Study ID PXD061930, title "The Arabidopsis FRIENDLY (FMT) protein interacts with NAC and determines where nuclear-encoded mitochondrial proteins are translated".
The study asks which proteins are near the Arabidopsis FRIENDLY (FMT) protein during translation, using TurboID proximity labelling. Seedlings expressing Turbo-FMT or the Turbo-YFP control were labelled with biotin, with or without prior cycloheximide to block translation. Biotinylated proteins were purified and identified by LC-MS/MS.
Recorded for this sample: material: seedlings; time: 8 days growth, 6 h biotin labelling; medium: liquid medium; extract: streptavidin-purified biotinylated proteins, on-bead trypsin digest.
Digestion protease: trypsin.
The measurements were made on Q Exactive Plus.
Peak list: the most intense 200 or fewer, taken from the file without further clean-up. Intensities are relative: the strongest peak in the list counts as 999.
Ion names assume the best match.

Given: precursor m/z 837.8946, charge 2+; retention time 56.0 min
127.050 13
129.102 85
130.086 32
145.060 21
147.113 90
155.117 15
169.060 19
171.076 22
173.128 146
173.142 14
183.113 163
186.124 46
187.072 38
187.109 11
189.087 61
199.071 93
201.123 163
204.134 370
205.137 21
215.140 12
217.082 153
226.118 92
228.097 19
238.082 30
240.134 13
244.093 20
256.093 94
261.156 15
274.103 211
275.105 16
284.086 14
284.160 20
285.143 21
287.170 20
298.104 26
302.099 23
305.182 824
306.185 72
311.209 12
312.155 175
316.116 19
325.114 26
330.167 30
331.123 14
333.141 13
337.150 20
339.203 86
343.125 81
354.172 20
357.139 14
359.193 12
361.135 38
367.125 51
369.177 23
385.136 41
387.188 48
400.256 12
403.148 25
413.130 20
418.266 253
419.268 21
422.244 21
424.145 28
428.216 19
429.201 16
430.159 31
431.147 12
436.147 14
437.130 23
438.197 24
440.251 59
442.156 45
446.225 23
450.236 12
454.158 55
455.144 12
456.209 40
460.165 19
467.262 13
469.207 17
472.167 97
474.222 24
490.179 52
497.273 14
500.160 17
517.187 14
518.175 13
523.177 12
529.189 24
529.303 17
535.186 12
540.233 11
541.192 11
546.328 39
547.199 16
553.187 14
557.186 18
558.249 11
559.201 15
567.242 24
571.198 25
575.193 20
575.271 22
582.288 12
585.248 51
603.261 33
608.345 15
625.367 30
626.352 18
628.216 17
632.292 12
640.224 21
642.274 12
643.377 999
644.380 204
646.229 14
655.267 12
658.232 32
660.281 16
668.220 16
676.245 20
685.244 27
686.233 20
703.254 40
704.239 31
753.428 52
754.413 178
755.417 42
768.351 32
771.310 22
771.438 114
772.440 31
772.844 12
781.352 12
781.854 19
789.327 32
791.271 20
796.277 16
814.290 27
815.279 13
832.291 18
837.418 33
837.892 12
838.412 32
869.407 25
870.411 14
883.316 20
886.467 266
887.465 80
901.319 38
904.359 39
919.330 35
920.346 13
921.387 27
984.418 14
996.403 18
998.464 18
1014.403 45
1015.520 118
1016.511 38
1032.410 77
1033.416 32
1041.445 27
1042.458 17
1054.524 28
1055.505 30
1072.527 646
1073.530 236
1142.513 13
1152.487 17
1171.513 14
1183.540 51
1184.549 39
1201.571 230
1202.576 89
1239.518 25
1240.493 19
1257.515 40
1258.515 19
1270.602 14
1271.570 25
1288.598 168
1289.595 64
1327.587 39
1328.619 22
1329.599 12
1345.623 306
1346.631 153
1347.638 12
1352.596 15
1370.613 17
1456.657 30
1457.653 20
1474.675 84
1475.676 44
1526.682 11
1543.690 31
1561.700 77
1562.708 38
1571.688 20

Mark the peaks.
y(1): 147.113
y(2): 204.134
y(3): 305.182
y(4): 418.266
y(5): 546.328
y(6): 643.377
y(7): 771.438
y(8): 886.467
y(10): 1072.527
y(11): 1201.571
y(12): 1288.598
y(13): 1345.623
y(14): 1474.675
y(15): 1561.700
y(15)^2: 781.352
b(2): 201.123
b(3): 330.167
b(4): 387.188
b(5): 474.222
b(6): 603.261
b(7): 660.281
b(8): 789.327
b(9): 904.359
b(10): 1032.410
b(12): 1257.515
b(13): 1370.613
y(1)-H2O: 129.102
y(1)-NH3: 130.086
y(2)-H2O: 186.124
y(2)-NH3: 187.109
y(3)-H2O: 287.170
y(4)-H2O: 400.256
y(5)-NH3: 529.303
y(6)-H2O: 625.367
y(6)-NH3: 626.352
y(7)-H2O: 753.428
y(7)-NH3: 754.413
y(10)-H2O: 1054.524
y(10)-NH3: 1055.505
y(12)-H2O: 1270.602
y(12)-NH3: 1271.570
y(14)-H2O: 1456.657
y(15)-H2O: 1543.690
y(15)-NH3^2: 772.844
b(2)-H2O: 183.113
b(3)-H2O: 312.155
b(4)-H2O: 369.177
b(5)-H2O: 456.209
b(6)-H2O: 585.248
b(7)-H2O: 642.274
b(8)-H2O: 771.310
b(10)-H2O: 1014.403
b(12)-H2O: 1239.518
b(12)-NH3: 1240.493
b(13)-H2O: 1352.596
a(2): 173.128
a(4): 359.193
a(5): 446.225
a(6): 575.271
a(7): 632.292
precursor^2: 837.892
GS-H2O internal: 127.050
GS internal: 145.060
EG-H2O internal: 169.060
EG internal: 187.072
SE-CO internal: 189.087
SE-H2O internal: 199.071
IT internal: 215.140
SE internal: 217.082
QP internal: 226.118
DQ internal: 244.093
SEG-H2O internal: 256.093
SEG internal: 274.103
GED-H2O internal: 284.086
EGE-H2O internal: 298.104
GED internal: 302.099
EGE internal: 316.116
GSEG internal: 331.123
PQI internal: 339.203
SEGS internal: 361.135
EGSE internal: 403.148
GEDQ internal: 430.159
PQIT internal: 440.251
QPQI internal: 467.262
DQPQ internal: 469.207
PQITG internal: 497.273
y(2)+i: 205.137
SEG internal+i: 275.105
y(3)+i: 306.185
y(4)+i: 419.268
y(6)+i: 644.380
y(7)-NH3+i: 755.417
y(7)+i: 772.440
y(15)^2+i: 781.854
y(8)+i: 887.465
b(10)+i: 1033.416
y(10)+i: 1073.530
y(11)+i: 1202.576
b(12)+i: 1258.515
y(12)+i: 1289.595
y(13)+i: 1346.631
y(13)+2i: 1347.638
y(14)-H2O+i: 1457.653
y(14)+i: 1475.676
y(15)+i: 1562.708

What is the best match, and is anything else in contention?
ISEGSEGEDQPQITGK
How sure: very strong, 99%
Lower-ranked matches: none in contention

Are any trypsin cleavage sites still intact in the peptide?
None were missed.

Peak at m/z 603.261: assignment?
m/z 603.261: b(6), the first 6 residues (ISEGSE), charge 1+.

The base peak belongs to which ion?
The ion y(6) gives the peak at m/z 643.377; it corresponds to the last 6 residues (PQITGK), charge 1+.

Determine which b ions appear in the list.
b2, b3, b4, b5, b6, b7, b8, b9, b10, b12 and b13.